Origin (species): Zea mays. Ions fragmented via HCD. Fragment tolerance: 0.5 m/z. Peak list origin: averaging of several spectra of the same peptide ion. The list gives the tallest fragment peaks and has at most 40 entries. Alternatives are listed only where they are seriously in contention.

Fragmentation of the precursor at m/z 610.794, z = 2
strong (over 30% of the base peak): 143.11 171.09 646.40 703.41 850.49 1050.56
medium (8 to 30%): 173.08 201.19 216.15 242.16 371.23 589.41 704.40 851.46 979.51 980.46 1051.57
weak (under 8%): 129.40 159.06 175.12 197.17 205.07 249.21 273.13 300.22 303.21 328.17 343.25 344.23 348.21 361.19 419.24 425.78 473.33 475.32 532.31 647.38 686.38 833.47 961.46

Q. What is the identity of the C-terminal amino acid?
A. Residue: arginine (R).

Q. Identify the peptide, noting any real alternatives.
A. AVAEFGGGGNWR
Est. probability: 99%
Runners-up: -

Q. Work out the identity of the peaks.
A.
- a2, 143.11
- imm. W, 159.06
- b2, 171.09
- y1, 175.12
- b3, 242.16
- y2, 361.19
- b4, 371.23
- y8++, 425.78
- y3, 475.32
- y4, 532.31
- y5, 589.41
- y6, 646.40
- y6 iso1, 647.38
- y7-NH3, 686.38
- y7, 703.41
- y7 iso1, 704.40
- y8-NH3, 833.47
- y8, 850.49
- y8 iso1, 851.46
- y9-H2O, 961.46
- y9, 979.51
- y9 iso1, 980.46
- y10, 1050.56
- y10 iso1, 1051.57

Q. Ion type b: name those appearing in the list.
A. b2, b3 and b4.